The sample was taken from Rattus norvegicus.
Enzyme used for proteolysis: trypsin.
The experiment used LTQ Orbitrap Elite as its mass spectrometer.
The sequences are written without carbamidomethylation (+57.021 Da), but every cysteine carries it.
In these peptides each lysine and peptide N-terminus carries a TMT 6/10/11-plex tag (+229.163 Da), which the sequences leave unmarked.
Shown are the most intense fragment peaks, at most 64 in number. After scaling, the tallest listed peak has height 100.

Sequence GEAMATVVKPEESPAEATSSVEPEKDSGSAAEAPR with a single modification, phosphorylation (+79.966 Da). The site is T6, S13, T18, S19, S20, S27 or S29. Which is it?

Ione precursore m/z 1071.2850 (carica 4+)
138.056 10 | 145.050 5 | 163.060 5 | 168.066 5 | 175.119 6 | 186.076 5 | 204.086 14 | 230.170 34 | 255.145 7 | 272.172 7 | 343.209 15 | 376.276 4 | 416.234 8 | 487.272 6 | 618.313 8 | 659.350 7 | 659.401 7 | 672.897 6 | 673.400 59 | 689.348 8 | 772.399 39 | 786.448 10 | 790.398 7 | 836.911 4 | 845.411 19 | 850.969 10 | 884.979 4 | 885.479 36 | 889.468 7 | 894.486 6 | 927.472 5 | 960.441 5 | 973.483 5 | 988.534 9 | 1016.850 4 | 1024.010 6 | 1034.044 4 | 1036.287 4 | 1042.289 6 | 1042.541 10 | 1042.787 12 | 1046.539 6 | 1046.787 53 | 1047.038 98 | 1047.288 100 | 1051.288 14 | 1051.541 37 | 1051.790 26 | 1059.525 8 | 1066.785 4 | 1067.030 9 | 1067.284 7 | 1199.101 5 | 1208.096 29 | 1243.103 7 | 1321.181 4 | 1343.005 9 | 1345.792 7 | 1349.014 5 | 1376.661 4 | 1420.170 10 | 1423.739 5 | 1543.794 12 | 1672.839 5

Take y18^2 at 1024.010, y19^2 at 1059.525 and y22^2 at 1208.096: this evidence fits S13 and not T18. Putting the modification on S13 matches y18^2 at 1024.010, y19^2 at 1059.525 and y22^2 at 1208.096; putting it on S19 does not. Supporting ion data: b9^2 at 673.400, b11^2 at 786.448 and b12^2 at 850.969. Fit: S13, not T6. The modified residue is S13: GEAMATVVKPEES(+79.97)PAEATSSVEPEKDSGSAAEAPR.

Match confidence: very high
Labelled peaks: 175.119 (y1) | 272.172 (y2) | 343.209 (y3) | 845.411 (y9) | 960.441 (y10) | 659.350 (y11^2) | 1543.794 (y13) | 772.399 (y13^2) | 1672.839 (y14) | 973.483 (y17^2) | 1024.010 (y18^2) | 1059.525 (y19^2) | 1208.096 (y22^2) | 416.234 (b2) | 487.272 (b3) | 618.313 (b4) | 689.348 (b5) | 790.398 (b6) | 889.468 (b7) | 988.534 (b8) | 1345.792 (b9) | 673.400 (b9^2) | 786.448 (b11^2) | 850.969 (b12^2) | 255.145 (y2-17) | 1199.101 (y22-18^2) | 1420.170 (y26-98^2) | 885.479 (b13-98^2) | 1034.044 (b16-98^2) | 1321.181 (b22-98^2) | 1046.787 (parent-98^4) | 1066.785 (parent-18^4) | 1067.030 (parent-17^4) | 230.170 (whole tag) | 1047.038 (parent-98^4+i) | 1047.288 (parent-98^4+2i) | 1067.284 (parent-17^4+i)